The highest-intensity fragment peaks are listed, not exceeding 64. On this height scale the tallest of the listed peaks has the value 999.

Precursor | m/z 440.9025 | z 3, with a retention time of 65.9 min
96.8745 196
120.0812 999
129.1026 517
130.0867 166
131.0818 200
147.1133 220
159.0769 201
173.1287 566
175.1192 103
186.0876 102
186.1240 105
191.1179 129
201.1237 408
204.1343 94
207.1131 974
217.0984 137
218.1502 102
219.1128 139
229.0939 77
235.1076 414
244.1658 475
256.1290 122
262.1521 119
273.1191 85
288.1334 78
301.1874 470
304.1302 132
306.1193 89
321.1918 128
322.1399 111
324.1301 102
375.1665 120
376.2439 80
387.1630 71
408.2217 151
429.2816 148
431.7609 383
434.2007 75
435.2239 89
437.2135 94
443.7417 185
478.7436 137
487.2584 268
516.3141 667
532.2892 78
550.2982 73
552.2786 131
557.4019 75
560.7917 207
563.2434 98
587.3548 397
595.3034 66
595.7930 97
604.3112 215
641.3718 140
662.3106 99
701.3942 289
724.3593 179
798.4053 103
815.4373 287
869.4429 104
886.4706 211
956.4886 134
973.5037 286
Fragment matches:
* 120.0812 = imm. F
* 129.1026 = y1-H2O
* 130.0867 = y1-NH3
* 131.0818 = internal-SA-CO
* 147.1133 = y1
* 159.0769 = internal-SA
* 173.1287 = a2
* 186.0876 = internal-AN
* 201.1237 = b2
* 207.1131 = internal-SF-CO
* 217.0984 = internal-SF-H2O
* 229.0939 = internal-NN
* 235.1076 = internal-SF
* 244.1658 = y2
* 273.1191 = internal-SAN
* 304.1302 = internal-SFS-H2O
* 322.1399 = internal-SFS
* 387.1630 = internal-SANN
* 408.2217 = y7²⁺
* 429.2816 = y3
* 435.2239 = b4
* 443.7417 = y8²⁺
* 478.7436 = y9-NH3²⁺
* 487.2584 = y9²⁺
* 516.3141 = y4
* 552.2786 = y10-NH3²⁺
* 560.7917 = y10²⁺
* 587.3548 = y5
* 595.3034 = y11-H2O²⁺
* 595.7930 = y11-NH3²⁺
* 604.3112 = y11²⁺
* 701.3942 = y6
* 798.4053 = y7-NH3
* 815.4373 = y7
* 869.4429 = y8-NH3
* 886.4706 = y8
* 956.4886 = y9-NH3
* 973.5037 = y9
Candidates:
#1 ISFSANNASK[Carbamidomethyl]PK 75%
Measured neutral mass: 1319.686 Da

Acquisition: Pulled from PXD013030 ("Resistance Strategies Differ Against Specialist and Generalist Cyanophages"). Recorded for this sample: organism: Synechococcus; treatment: cyanophage infection. The protein sample was treated with trypsin for digestion. Instrument and fragmentation method: Q Exactive, HCD.